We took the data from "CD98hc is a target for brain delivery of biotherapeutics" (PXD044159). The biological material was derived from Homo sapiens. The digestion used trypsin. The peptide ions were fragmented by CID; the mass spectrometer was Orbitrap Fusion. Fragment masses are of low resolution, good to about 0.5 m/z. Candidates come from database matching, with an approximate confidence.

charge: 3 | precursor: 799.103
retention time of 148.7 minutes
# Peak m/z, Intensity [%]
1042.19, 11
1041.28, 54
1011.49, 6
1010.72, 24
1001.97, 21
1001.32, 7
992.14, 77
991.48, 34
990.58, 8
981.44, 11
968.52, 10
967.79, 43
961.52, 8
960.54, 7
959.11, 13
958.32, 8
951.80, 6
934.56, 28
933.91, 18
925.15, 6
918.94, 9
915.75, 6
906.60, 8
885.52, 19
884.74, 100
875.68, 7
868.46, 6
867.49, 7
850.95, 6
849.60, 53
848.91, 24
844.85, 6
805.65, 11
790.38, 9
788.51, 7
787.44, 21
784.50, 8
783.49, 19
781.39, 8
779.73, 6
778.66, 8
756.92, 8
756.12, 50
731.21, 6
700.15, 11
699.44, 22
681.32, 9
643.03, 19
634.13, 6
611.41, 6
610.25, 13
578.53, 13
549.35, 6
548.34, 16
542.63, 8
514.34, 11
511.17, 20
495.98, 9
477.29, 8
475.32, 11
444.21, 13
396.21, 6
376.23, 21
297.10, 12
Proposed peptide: EGQVDVASVLLEAGAAHSLATK[TMT6plex] (secure)
Monoisotopic mass: 2394.2957 Da
Intensity explained: 48%
Protein's organism: Homo sapiens
Measured neutral mass: 2394.287 Da
Identified fragments:
297.10  b3-H2O
376.23  y1
396.21  b4-H2O
477.29  y2
511.17  b5-H2O
514.34  y8++
548.34  y3
549.35  y3 M+1
578.53  y10++
610.25  b6-H2O
611.41  b6-H2O M+1
643.03  y11++
681.32  b7-H2O
699.44  y12++ or b7
756.12  y13++ or b16++
805.65  y14++
848.91  y15++
884.74  y16++
933.91  y17++
981.44  b10-NH3
991.48  y18++
1010.72  b21++
1041.28  y19++